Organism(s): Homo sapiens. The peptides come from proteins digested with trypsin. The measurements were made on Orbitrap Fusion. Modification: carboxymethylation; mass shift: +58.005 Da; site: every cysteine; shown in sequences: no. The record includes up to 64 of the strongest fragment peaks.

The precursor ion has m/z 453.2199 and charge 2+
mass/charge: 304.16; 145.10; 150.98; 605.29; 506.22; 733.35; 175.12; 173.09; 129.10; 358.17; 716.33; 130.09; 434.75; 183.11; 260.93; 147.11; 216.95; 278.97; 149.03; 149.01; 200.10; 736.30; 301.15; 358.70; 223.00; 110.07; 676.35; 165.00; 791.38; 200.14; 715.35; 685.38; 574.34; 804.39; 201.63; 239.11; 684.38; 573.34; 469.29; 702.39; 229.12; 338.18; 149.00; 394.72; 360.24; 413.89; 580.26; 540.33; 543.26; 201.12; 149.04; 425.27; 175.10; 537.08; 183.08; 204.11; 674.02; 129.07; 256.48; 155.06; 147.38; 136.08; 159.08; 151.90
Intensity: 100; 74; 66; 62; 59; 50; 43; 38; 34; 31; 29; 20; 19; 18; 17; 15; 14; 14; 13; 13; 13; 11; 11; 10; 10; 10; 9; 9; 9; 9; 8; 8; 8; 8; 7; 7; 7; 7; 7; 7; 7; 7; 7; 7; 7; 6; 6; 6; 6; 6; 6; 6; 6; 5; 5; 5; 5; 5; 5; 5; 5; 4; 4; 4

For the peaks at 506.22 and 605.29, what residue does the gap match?
The spacing comes out at 99.07. That corresponds to valine (V), residue mass 99.07.

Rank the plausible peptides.
TAQVSDER
Posterior probability: 0.99
Other possibilities: n/a

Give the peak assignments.
a2 (145.10), b2 (173.09), y1 (175.12), internal-AQ (200.10), b3 (301.15), y2 (304.16), y6-18(2+) (358.17), y4 (506.22), y5 (605.29), y6-18 (715.35), y6-17 (716.33), y6 (733.35), y7 (804.39)

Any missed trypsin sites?
Zero.

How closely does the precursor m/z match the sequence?
The error is +0.2 ppm, given a calculated m/z of 453.2198.